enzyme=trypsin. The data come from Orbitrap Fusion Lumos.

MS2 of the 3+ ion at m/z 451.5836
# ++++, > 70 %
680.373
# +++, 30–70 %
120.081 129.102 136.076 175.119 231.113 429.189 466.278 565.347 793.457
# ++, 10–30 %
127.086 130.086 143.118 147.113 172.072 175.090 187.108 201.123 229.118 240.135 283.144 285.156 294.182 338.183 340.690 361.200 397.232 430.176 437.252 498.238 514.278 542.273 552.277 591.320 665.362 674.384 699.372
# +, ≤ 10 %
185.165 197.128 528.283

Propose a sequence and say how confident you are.
QFNGLIDVYRK
Conf.: near certain

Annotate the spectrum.
  120.081 immonium F
  129.102 y(1)-18
  130.086 y(1)-17
  136.076 immonium Y
  147.113 y(1)
  172.072 int NG
  201.123 int ID-28
  229.118 int ID
  285.156 int NGL
  340.690 y(5)^2
  397.232 y(6)^2
  429.189 b(4)-18
  430.176 b(4)-17
  466.278 y(3)
  542.273 b(5)-18
  565.347 y(4)
  680.373 y(5)
  793.457 y(6)